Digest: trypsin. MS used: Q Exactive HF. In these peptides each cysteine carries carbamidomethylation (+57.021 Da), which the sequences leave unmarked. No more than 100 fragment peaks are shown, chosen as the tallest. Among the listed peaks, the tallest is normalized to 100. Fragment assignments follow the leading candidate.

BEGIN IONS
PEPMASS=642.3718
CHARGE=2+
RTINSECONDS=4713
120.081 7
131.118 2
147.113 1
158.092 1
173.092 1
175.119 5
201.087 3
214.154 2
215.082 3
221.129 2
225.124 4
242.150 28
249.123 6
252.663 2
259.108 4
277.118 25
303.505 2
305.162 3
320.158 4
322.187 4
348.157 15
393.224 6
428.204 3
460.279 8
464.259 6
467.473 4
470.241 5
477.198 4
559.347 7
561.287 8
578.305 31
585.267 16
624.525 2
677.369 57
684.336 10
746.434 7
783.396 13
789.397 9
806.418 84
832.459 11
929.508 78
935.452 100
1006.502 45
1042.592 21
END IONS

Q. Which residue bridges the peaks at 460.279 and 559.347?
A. With a residue mass of 99.068, valine (V) matches the gap of 99.068.

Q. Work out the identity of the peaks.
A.
ion	m/z
y1	147.11
a2	214.15
b2-NH3	225.12
b2	242.15
y4	460.28
int PSWV	470.24
y5	559.35
int PSWVD	585.27
int PSWVDV	684.34
y7	832.46
y8	929.51
y9	1042.59

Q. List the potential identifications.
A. IQLPSWVDVVK
Assignment confidence: 99%

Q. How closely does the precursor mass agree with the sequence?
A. We calculate m/z 642.3715, so the error is +0.4 ppm.

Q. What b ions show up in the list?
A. b2.

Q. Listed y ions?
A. y1, y4, y5, y7, y8 and y9.